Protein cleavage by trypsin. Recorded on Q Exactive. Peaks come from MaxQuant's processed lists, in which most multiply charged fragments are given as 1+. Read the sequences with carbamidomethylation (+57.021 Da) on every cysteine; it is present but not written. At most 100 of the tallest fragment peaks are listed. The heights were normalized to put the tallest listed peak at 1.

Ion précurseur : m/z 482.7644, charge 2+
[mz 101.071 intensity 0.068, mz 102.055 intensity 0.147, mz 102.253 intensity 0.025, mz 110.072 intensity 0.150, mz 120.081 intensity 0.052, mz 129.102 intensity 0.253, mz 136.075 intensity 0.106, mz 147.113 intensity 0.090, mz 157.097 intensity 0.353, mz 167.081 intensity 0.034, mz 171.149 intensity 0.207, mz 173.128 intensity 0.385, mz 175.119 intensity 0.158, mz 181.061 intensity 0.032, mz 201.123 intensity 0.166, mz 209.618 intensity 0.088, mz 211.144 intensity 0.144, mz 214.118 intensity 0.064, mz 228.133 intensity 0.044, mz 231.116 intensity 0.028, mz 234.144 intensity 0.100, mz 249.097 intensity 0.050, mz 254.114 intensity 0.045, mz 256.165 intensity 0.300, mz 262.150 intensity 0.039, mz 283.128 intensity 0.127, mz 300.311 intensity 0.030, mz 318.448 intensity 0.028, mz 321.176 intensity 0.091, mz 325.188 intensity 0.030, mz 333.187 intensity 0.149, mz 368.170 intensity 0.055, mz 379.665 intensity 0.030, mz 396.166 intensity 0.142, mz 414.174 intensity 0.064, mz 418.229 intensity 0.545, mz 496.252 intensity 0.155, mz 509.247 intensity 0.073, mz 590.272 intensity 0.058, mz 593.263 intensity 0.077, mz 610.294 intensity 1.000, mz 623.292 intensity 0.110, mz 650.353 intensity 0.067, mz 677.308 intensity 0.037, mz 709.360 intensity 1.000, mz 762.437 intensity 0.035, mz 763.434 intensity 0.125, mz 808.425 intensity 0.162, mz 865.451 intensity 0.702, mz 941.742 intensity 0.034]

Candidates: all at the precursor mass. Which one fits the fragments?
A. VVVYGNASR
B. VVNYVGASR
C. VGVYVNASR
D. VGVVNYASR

Selected: D, VGVVNYASR. Matched b and y ions: 4 for A, 4 for B, 8 for C and 10 for D.

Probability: 99%
Interpreted peaks: 175.119 [y1]; 262.150 [y2]; 333.187 [y3]; 496.252 [y4]; 610.294 [y5]; 709.360 [y6]; 808.425 [y7]; 865.451 [y8]; 157.097 [b2]; 256.165 [b3]; 593.263 [y5-17]; 129.102 [a2]; 214.118 [int VN]; 136.075 [immonium Y]